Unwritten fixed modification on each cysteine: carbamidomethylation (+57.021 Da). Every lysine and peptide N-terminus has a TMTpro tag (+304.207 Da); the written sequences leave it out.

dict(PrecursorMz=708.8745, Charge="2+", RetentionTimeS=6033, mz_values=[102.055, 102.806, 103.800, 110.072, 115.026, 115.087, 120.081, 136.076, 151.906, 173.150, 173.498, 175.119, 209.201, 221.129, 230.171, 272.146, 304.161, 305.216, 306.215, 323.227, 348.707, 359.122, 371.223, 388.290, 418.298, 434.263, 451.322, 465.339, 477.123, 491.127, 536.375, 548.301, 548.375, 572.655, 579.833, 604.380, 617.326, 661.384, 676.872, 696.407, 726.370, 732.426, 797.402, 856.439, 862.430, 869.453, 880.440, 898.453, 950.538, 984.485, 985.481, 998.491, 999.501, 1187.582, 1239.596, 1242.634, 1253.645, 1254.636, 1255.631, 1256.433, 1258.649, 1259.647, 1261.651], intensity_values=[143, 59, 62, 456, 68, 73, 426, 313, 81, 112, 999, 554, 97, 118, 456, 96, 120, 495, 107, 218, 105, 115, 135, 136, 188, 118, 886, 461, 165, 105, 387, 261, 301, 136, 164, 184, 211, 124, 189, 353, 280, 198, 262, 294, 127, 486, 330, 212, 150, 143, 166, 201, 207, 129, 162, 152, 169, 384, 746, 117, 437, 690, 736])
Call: QDIAFAYQ[+0.9840]R, probability 0.99
PTMs: deamidation on Q8
Molecular formula: C58[13C]7H98N14[15N]2O19
Calculated monoisotopic mass: 1415.7370 Da
Annotated peaks:
* 175.119 = y1
* 305.216 = tag ion
* 869.453 = y7
* 120.081 = immonium F
* 136.076 = immonium Y
* 548.301 = b2
* 732.426 = b4
* 985.481 = y8+i
* 1242.634 = b8
* 950.538 = b6
* 984.485 = y8
* 661.384 = b3
* 304.161 = y2

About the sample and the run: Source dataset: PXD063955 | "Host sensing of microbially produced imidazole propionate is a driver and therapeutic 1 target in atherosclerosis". Organism: Mus musculus. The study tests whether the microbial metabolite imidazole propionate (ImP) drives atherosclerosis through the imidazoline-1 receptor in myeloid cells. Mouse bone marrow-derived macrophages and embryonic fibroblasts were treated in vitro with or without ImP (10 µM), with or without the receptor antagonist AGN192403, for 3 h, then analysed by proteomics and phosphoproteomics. The protease here was trypsin. Acquired on Orbitrap Fusion with HCD.